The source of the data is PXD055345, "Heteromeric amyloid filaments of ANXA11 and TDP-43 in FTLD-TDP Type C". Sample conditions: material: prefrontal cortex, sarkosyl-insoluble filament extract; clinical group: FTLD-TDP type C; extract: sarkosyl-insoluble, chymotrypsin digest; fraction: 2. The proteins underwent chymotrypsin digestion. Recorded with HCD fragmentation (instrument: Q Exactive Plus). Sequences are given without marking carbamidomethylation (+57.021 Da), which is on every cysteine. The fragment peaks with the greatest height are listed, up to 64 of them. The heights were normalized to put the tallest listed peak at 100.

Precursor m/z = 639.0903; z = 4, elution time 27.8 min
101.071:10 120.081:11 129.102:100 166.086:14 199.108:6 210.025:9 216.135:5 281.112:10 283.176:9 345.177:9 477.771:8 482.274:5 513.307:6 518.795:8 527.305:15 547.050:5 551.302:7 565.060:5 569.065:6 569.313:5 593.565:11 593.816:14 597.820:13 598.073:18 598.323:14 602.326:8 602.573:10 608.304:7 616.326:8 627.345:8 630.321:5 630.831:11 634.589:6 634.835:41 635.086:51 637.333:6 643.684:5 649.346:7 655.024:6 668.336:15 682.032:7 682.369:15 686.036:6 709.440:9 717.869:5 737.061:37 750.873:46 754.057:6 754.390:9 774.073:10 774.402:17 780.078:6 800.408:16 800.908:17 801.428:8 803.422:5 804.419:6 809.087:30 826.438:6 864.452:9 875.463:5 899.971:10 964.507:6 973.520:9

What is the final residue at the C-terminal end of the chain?
F, phenylalanine.

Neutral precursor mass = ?
2552.332 Da, which is the difference m/z − 1.00728 multiplied by 4.

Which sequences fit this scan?
KSEPGKQAKVPERGQEPVKQADF 99%

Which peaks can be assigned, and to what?
635.086 is p-NH3++++ isotope; 750.873 is y(13)++; 634.835 is p-NH3++++; 737.061 is y(20)+++; 809.087 is y(22)+++; 800.908 is y(14)++ isotope; 800.408 is y(14)++; 527.305 is b(10)++; 166.086 is y(1); 120.081 is F immonium; 281.112 is y(2); 101.071 is Q immonium; 899.971 is y(16)++; 345.177 is b(3); 283.176 is internal PGK; 973.520 is b(18)++; 864.452 is y(15)++; 627.345 is b(6); 477.771 is b(9)++; 518.795 is b(10)-NH3++; 616.326 is b(17)+++; 649.346 is b(18)+++; 608.304 is y(5); 964.507 is b(18)-H2O++; 634.589 is p-H2O++++; 199.108 is b(2)-NH3; 826.438 is b(8); 780.078 is y(21)+++; 804.419 is y(7); 216.135 is b(2); 482.274 is internal VPER; 875.463 is b(16)++

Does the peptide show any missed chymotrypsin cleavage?
No missed cleavages.

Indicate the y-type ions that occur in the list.
y1, y2, y5, y7, y13, y14, y15, y16, y20, y21 and y22.

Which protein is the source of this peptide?
CRACD-like protein (CRACDL, Q6NV74), residues 854 to 876.

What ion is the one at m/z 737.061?
It is y(20)+++ at m/z 737.061: the last 20 residues (PGKQAKVPERGQEPVKQADF), charge 3+.